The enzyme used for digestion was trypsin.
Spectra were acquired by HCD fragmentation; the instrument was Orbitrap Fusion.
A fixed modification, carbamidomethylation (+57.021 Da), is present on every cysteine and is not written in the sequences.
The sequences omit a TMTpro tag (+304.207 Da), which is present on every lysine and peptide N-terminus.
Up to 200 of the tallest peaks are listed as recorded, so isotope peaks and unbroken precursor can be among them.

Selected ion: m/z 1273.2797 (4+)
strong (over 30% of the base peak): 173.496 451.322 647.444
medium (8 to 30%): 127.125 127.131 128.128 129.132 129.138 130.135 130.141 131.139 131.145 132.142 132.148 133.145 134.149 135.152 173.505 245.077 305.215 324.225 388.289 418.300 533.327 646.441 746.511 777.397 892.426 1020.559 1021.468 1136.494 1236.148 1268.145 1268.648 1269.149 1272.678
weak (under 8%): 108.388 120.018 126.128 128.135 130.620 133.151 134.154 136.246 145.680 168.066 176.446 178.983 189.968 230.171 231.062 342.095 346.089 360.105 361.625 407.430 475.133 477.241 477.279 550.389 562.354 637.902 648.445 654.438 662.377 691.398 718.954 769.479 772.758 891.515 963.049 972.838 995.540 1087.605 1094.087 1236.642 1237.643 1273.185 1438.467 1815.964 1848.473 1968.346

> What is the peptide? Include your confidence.
LDEDDEDDDEDDEDDEDDDDDDFDEEETEEKVPVK
Match probability: 99%

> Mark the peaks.
y3 647.444
y1 451.322
reporter 131.145
reporter 127.131
reporter 129.132
reporter 127.125
reporter 129.138
reporter 133.145
reporter 132.148
reporter 128.128
b4 777.397
reporter 130.141
reporter 130.135
b1 418.300
tag ion 305.215
b5 892.426
reporter 135.152
b7 1136.494
y12++ 1020.559
internal-DE 245.077
b2 533.327
reporter 134.149
y3++ 324.225
reporter 131.139
y4 746.511
reporter 132.142
b6 1021.468
reporter 134.154
y6++ 654.438
reporter 133.151
reporter 126.128
reporter 128.135
internal-DD 231.062
internal-DEDD 475.133
y3 M+1 648.445
internal-DDD 346.089
y2 550.389
y13++ 1094.087
y8++ 769.479
y11++ 963.049
internal-EK 562.354
internal-DED 360.105
internal-EEK 691.398
y7++ 718.954
b3 662.377
internal-DED-H2O 342.095

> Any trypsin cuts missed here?
1 skipped, after K31.

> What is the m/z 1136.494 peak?
Identity of m/z 1136.494: b7 - the first 7 residues (LDEDDED), charge 1+.